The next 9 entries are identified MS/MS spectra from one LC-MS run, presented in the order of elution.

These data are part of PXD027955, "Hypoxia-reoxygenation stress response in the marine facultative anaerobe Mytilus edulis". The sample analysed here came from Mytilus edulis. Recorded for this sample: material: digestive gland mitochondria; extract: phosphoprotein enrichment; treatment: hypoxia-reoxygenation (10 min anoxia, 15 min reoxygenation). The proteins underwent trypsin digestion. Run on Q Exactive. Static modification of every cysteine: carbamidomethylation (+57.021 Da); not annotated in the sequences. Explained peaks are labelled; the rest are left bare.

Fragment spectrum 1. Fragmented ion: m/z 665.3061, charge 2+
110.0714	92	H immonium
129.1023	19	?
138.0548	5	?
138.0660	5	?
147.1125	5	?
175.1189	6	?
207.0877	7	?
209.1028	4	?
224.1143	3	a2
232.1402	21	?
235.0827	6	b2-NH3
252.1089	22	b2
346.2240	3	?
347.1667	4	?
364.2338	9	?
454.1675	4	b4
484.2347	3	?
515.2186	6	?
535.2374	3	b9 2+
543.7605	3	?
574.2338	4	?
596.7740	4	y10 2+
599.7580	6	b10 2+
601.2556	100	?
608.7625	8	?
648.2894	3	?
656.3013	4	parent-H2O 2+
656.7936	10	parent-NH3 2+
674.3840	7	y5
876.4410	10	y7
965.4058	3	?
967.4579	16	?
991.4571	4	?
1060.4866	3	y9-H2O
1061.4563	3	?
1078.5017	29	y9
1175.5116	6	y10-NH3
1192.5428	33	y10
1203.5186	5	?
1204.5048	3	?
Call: HNSDSDRKEEL
Estimated confidence: 0.99
Could also be: n/a
PTMs: none
Matched intensity: 49%

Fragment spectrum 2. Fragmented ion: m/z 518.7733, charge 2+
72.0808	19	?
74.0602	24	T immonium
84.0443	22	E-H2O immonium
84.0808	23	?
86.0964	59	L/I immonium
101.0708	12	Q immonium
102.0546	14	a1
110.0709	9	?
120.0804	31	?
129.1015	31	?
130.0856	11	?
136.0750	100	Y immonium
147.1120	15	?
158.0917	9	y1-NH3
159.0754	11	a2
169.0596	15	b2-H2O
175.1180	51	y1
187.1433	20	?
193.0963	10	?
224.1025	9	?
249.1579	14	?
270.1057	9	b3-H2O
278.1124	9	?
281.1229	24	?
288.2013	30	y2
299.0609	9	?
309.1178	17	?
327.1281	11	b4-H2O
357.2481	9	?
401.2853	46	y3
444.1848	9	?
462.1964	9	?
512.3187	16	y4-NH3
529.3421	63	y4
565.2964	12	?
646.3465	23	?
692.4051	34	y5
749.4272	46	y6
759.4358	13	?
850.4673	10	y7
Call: EGTGYQLIR
Estimated confidence: 0.99
Could also be: n/a
PTMs: none
Matched intensity: 64%
Protein: SCP2 (MEDL_53388, A0A8S3UEM4)
Organism: Mytilus edulis

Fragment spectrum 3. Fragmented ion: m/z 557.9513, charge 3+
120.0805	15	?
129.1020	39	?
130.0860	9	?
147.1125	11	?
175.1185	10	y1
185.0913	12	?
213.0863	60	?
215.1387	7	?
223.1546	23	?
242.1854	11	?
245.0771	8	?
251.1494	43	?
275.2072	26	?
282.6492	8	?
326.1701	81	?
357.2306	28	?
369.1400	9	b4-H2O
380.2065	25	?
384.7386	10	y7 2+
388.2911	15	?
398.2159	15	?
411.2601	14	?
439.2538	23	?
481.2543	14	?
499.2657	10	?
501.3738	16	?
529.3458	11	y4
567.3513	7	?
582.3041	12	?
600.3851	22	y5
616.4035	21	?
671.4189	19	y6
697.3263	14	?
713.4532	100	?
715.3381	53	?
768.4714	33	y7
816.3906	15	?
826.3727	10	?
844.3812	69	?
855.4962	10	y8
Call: EAADVMAESPAAIQLR
Estimated confidence: 0.90
Could also be: n/a
PTMs: none
Matched intensity: 13%

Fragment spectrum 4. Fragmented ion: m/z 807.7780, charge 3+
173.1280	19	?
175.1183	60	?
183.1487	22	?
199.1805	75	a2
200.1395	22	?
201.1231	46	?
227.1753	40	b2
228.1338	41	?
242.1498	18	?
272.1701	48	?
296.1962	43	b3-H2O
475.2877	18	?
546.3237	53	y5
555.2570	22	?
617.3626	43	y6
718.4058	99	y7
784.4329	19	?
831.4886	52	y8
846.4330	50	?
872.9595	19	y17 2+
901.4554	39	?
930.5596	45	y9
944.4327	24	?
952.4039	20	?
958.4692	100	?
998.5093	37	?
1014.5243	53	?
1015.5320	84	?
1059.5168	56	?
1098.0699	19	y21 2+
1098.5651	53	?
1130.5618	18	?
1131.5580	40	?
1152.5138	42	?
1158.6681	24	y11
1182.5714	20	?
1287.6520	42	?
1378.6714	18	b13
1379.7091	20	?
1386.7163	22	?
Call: ILSLSYAESGNKDIVITAGTQLK
Estimated confidence: 0.90
Could also be: n/a
PTMs: none
Matched intensity: 33%

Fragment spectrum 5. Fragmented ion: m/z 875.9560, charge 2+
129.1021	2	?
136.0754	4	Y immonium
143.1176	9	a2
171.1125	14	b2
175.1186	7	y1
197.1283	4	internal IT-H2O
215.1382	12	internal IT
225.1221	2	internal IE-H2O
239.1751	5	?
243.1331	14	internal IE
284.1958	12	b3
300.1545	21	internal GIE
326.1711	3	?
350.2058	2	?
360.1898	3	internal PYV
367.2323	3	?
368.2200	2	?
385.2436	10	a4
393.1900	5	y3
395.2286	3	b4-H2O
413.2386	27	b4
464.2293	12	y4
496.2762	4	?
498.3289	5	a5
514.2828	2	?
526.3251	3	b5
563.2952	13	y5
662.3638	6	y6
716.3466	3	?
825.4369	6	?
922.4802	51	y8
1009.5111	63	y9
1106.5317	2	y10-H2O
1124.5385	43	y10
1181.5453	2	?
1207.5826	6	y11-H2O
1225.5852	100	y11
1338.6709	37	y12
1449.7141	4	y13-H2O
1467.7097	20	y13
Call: IGIEITDSPYVVASMR
Estimated confidence: 0.99
Could also be: n/a
PTMs: none
Matched intensity: 94%
Protein: phosphoenolpyruvate carboxykinase (GTP) (MEDL_62346, A0A8S3VAP4)
Organism: Mytilus edulis

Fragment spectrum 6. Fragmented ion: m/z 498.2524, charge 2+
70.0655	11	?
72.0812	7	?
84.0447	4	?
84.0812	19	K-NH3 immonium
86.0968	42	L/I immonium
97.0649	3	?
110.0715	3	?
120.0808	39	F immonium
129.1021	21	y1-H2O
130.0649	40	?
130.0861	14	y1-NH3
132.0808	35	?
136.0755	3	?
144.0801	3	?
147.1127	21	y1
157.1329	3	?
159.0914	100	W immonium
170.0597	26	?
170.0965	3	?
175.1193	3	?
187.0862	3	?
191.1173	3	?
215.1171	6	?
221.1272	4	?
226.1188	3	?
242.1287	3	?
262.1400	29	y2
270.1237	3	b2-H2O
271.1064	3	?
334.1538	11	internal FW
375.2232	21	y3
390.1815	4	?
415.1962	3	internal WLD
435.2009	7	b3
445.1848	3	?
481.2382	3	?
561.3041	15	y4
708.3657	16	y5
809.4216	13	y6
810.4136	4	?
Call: WTFWLDK
Estimated confidence: 0.99
Could also be: n/a
PTMs: none
Matched intensity: 67%
Protein: Eukaryotic translation initiation factor 4E type 3-A,Eukaryotic translation initiation factor 4E type 3,Eukaryotic translation initiation factor 4E type 3-B (MEDL_7321, A0A8S3Q9E3)
Organism: Mytilus edulis

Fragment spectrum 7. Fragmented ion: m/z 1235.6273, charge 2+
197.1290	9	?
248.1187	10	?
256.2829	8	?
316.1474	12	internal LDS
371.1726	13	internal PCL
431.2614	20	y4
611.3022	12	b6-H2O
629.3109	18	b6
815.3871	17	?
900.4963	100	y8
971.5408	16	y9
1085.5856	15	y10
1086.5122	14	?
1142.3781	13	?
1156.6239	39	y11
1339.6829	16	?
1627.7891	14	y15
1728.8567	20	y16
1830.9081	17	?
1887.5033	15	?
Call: AELDSLLTDEQVANAPCLVLGNK
Estimated confidence: 0.90
Could also be: n/a
PTMs: only the fixed ones
Matched intensity: 70%
Protein: small monomeric GTPase (MEDL_7096, A0A8S3QDJ7)
Organism: Mytilus edulis

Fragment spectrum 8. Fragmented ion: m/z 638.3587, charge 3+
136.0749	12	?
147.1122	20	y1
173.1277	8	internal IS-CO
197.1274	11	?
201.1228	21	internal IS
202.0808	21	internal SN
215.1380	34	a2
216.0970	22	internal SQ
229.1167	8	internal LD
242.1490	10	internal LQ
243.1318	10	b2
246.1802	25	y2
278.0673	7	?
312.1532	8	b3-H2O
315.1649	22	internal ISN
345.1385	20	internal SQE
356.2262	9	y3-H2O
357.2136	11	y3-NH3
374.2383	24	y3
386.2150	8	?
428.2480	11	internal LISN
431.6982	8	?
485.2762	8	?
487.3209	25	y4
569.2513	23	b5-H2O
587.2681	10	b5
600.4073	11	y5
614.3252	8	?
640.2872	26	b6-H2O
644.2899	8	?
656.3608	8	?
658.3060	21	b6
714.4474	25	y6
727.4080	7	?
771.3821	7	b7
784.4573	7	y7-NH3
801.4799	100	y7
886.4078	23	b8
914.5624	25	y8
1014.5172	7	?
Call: EISQEALDLISNLLQVK
Estimated confidence: 0.99
Could also be: n/a
PTMs: none
Matched intensity: 87%
Protein: Serine/threonine-protein kinase (MEDL_68770, A0A8S3VJV4)
Organism: Mytilus edulis

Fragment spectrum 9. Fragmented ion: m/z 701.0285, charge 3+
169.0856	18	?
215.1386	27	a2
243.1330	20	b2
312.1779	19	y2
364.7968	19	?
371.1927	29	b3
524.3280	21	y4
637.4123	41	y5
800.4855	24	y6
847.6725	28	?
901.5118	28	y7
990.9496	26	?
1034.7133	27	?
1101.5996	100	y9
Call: LEQIGM[Oxidation]NPTAETYLVLHR
Estimated confidence: 0.90
Could also be: n/a
PTMs: oxidation on M6
Matched intensity: 72%
Protein: NDRG1 (MEDL_17547, A0A8S3R4N5)
Organism: Mytilus edulis